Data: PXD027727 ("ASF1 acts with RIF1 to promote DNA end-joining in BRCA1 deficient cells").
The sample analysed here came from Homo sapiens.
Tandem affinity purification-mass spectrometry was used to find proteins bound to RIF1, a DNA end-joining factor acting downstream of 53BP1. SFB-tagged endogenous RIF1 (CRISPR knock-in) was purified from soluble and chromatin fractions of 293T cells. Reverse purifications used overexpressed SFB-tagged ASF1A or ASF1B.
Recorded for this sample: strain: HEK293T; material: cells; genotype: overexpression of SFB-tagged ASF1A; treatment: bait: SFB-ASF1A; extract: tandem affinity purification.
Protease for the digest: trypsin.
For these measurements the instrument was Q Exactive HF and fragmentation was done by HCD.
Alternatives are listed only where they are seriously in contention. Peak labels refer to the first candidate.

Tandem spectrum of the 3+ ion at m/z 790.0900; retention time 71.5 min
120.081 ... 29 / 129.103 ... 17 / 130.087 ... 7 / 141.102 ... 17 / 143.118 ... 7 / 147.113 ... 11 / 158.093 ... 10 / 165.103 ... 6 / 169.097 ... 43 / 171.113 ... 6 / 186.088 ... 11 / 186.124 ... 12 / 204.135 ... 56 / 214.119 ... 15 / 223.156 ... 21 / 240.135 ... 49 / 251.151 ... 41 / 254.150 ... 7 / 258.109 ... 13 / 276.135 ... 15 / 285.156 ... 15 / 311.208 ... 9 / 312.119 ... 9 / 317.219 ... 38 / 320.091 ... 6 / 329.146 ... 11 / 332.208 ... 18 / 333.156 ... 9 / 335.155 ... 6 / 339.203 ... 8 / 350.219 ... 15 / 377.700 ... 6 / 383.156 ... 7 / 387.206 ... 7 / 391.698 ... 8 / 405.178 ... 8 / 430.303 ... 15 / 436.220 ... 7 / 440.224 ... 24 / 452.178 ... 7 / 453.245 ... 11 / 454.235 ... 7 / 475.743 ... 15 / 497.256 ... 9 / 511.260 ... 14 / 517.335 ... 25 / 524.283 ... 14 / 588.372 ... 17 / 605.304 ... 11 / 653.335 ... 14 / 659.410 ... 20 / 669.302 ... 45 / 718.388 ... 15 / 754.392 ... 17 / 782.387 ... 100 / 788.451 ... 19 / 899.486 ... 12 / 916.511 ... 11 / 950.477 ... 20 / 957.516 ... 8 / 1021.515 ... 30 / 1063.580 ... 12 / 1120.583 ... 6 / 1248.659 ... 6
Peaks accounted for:
  147.11 y1 +K
  204.14 y2 +G
  317.22 y3 +L
  430.30 y4 +L
  517.34 y5 +S
  588.37 y6 +A
  659.41 y7 +A
  788.45 y8 +E
  916.51 y9 +Q
  1063.58 y10 +F
  1248.66 y12 +NA
  251.15 b2 +HL
  350.22 b3 +V
  497.26 b4 +M(+15.99)
  669.30 b6 +GD
  335.16 b6++
  782.39 b7 +I
  391.70 b7++
  440.22 b8++ +P
  950.48 b9 +A
  475.74 b9++
  1021.52 b10 +A
  511.26 b10++
  1120.58 b11 +V
  653.34 b13++ +NA
  129.10 y1-H2O
  130.09 y1-NH3
  186.12 y2-H2O
  899.49 y9-NH3
  332.21 b3-H2O
  605.30 b6-CH4SO
  718.39 b7-CH4SO
  957.52 b10-CH4SO
  223.16 a2
  754.39 a7
  141.10 internal-PA-CO
  143.12 internal-AV-CO
  158.09 internal-NA-CO
  169.10 internal-PA
  171.11 internal-AV
  186.09 internal-NA
  214.12 internal-VN
  240.14 internal-PAA
  258.11 internal-QE
  276.14 internal-FQ
  285.16 internal-AVN
  320.09 internal-M(+15.99)GD
  329.15 internal-QEA
  333.16 internal-NAF
  339.20 internal-PAAV
  405.18 internal-FQE
  453.25 internal-PAAVN
  524.28 internal-PAAVNA
  120.08 imm F
Sequences that fit: {"HLVM(+15.99)GDIPAAVNAFQEAASLLGK": "90%"}
Mods: oxidation on M4
Molecular formula: C105H170N28O32S
Precursor error: +9.5 ppm
Backbone bonds with an ion: 19 of 22
From protein: Nuclear autoantigenic sperm protein (NASP, P49321)